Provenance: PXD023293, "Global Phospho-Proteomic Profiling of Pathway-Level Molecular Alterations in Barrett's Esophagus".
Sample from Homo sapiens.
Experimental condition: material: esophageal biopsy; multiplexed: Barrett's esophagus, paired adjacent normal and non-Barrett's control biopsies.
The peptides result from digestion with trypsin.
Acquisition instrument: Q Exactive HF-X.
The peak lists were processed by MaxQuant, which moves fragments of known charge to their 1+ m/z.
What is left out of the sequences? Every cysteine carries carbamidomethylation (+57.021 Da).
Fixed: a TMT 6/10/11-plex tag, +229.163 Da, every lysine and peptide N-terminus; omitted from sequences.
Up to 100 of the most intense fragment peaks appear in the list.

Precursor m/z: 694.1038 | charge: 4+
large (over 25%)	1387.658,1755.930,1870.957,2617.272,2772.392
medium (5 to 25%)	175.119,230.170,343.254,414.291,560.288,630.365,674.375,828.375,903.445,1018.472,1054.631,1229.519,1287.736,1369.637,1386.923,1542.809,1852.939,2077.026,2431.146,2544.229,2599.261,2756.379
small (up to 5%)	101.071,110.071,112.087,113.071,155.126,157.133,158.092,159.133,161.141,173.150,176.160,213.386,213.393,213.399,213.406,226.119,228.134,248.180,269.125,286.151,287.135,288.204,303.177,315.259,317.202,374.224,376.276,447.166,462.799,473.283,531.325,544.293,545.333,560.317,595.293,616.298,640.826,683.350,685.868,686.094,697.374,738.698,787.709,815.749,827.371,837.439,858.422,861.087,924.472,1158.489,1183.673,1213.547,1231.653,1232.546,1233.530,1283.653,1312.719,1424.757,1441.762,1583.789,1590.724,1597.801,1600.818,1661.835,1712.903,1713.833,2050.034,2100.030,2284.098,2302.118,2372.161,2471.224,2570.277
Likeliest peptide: IAMENDDGRTEEEKHSAVQR 0.99
Modifications: only the fixed ones
Formula: C108[13C]8H191N33[15N]2O41S
Error: -0.2 ppm
Explained intensity: 44%
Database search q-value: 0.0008
Taxon: Homo sapiens
Order taken from the database: N5-D6, G8-R9
Interpreted peaks: y(13)+ (1755.930) | y(14)+ (1870.957) | y(1)+ (175.119) | intact tag (230.170) | b(19)+ (2599.261) | b(7)+ (1018.472) | y(19)+ (2431.146) | y(11)+ (1542.809) | b(6)+ (903.445) | b(14)+ (2077.026) | b(4)+ (674.375) | y(7)+ (1054.631) | b(2)+ (414.291) | y(14)-H2O+ (1852.939) | b(1)+ (343.254) | y(16)+ (2100.030) | b(17)+ (2372.161) | Imm-H (110.071) | b(3)+ (545.333) | a(1)+ (315.259) | y(9)+ (1312.719) | b(18)+ (2471.224) | y(8)+ (1183.673) | y(5)+ (560.317) | Imm-R-NH3 (112.087) | b(15)+++ (738.698) | y(6)+ (697.374) | y(2)-NH3+ (286.151) | y(1)-NH3+ (158.092) | y(2)+ (303.177) | y(10)+ (1441.762) | Imm-Q (101.071) | y(4)+ (473.283) | b(12)+ (1590.724) | b(16)-NH3+ (2284.098) | internal VQ (228.134) | b(9)++ (616.298)